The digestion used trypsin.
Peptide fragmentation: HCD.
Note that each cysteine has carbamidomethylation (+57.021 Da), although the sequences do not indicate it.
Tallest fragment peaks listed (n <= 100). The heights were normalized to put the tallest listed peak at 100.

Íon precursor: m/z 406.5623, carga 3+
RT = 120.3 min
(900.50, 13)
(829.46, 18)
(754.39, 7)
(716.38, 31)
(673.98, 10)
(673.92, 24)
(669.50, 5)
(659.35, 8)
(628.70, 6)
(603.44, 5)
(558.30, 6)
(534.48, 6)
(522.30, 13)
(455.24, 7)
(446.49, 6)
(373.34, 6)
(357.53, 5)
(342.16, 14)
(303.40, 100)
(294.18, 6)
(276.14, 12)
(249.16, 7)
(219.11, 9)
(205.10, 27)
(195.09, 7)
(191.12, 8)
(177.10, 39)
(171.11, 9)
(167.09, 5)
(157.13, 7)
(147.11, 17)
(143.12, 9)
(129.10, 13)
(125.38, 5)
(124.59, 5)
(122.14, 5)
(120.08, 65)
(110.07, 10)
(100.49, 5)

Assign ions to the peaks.
| m/z | ion |
|---|---|
| 147.11 | y1 +K |
| 522.30 | y4 +FLD |
| 659.35 | y5 +H |
| 716.38 | y6 +G |
| 829.46 | y7 +I |
| 900.50 | y8 +A |
| 171.11 | b2 +LG |
| 129.10 | y1-H2O |
| 143.12 | a2 |
| 276.14 | int GFA |
| 342.16 | int GHF |
| 455.24 | int IGHF |
| 110.07 | immonium H |
| 120.08 | immonium F |

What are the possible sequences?
LGFAIGHFLDK
How sure: almost certain
Close rivals: none

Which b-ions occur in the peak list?
b2.